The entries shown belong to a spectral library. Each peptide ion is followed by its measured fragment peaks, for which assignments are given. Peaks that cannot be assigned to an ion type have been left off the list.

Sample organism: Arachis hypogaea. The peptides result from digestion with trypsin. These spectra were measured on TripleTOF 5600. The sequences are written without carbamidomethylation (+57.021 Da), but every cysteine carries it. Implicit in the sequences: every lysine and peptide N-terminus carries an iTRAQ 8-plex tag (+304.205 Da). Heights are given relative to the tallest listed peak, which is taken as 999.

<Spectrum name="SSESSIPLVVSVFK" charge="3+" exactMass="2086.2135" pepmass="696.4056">
<moz>305.2092 392.2367 433.2697 451.3264 479.2740 580.3292 598.3810 608.3076 677.3513 764.3644 782.3926 784.4879 877.4567 883.5486 895.4594 974.5076 982.6001 992.5125 1105.6034</moz>
<intensity>223 163 73 400 174 91 827 250 207 718 671 518 319 219 999 68 97 213 94</intensity>
<ann>"intact tag" "b1" "y5-H2O²⁺" "y1" "b2" "a3" "y2" "b3" "b4-H2O" "b5-H2O" "b5" "y4" "b6-H2O" "y5" "b6" "b7-H2O" "y6" "b7" "b8"</ann>
</Spectrum>
Estimated confidence: 0.99

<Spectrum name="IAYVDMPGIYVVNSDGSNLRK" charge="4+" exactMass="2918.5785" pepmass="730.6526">
<moz>136.0770 259.1020 305.2118 390.3004 418.2921 431.2301 451.3169 461.2954 489.3311 590.3906 590.8393 624.4018 639.3438 652.3926 697.3757 751.4752 819.4567 828.4583 866.4993 961.5760 962.0427 978.5932 997.5216 1093.6243 1151.6018 1264.6752 1294.6890 1393.7944 1492.8190</moz>
<intensity>999 163 237 102 601 138 363 68 629 80 86 139 81 399 249 140 127 121 577 72 78 212 310 81 79 150 90 229 91</intensity>
<ann>"Imm-Y" "internal-GSN" "intact tag" "a1" "b1" "internal-PGIY" "y1" "y5²⁺" "b2" "y2-NH3" "y8²⁺" "a3" "y9-NH3²⁺" "b3" "y10²⁺" "b4" "y12-H2O²⁺" "y12²⁺" "b5" "y6-NH3" "y15²⁺" "y6" "b6" "y7" "b8" "b9" "y9" "y10" "y11"</ann>
</Spectrum>
Estimated confidence: 0.99

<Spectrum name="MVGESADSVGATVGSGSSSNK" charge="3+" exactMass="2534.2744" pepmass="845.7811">
<moz>129.1016 157.0955 173.0930 212.1029 230.1122 286.1377 305.2132 408.2556 436.2473 451.3266 535.3211 592.3426 652.3828 721.3803 721.4133 739.4186 790.4036 808.4055 808.4307 826.4491 861.4442 879.4396 883.4818 994.4818 1009.5325 1010.5038 1027.5317 1063.5070 1081.5068 1162.5657 1180.5935 1237.6031 1308.6233 1391.6709 1409.7133</moz>
<intensity>157 277 243 241 310 160 487 219 974 780 999 437 521 951 431 456 241 615 188 525 293 195 429 434 176 246 890 922 406 375 618 267 230 523 200</intensity>
<ann>"internal-VG-CO" "internal-VG" "internal-AT" "internal-GAT-H2O" "internal-GAT" "internal-VGE" "intact tag" "a1" "b1" "y1" "b2" "b3" "y3" "b4" "y4-H2O" "y4" "b5-H2O" "b5" "y5-H2O" "y5" "b6-H2O" "b6" "y6" "b7" "y8-H2O" "y8-NH3" "y8" "b8-H2O" "b8" "b9-H2O" "b9" "b10" "b11" "b12-H2O" "b12"</ann>
</Spectrum>
Estimated confidence: 0.99